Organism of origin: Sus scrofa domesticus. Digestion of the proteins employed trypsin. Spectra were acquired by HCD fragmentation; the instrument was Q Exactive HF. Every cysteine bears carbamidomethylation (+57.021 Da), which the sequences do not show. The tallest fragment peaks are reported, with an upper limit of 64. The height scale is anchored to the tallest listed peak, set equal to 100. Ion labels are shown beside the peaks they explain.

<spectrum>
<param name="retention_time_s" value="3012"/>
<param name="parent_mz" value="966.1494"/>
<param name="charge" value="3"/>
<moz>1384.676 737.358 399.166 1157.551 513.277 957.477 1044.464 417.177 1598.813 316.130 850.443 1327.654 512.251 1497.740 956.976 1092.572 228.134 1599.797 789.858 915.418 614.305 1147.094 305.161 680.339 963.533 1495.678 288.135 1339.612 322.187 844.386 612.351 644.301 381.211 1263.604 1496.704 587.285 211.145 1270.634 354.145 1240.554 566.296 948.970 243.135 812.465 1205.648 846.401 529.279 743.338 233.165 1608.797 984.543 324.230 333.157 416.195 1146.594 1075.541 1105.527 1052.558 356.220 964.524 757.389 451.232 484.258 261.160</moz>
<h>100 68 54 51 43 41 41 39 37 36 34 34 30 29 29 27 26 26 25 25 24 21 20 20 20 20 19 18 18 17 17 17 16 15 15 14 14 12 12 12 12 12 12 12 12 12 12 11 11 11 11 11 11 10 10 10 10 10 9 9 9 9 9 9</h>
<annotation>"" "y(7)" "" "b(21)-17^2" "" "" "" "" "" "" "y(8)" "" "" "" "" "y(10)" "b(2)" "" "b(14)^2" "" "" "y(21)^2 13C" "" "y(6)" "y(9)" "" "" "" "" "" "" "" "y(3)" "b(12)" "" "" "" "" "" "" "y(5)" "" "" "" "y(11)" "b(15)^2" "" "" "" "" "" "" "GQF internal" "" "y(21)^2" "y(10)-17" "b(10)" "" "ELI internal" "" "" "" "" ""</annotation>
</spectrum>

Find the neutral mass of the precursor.
2895.426 Da, calculated as (m/z − 1.00728) × 3.

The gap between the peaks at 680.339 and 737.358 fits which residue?
The residue matching the gap of 57.019 is glycine (G), residue mass 57.021.

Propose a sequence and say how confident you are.
INFDDSKDGLSAWELIELIGNGQFSK [firm, 99%]

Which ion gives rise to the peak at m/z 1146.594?
The ion at m/z 1146.594 is y(21)^2, corresponding to the last 21 residues (SKDGLSAWELIELIGNGQFSK), charge 2+.

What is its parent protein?
Switch-associated protein 70 (SWAP70, A0A0B8RVF9), residues 164 to 189.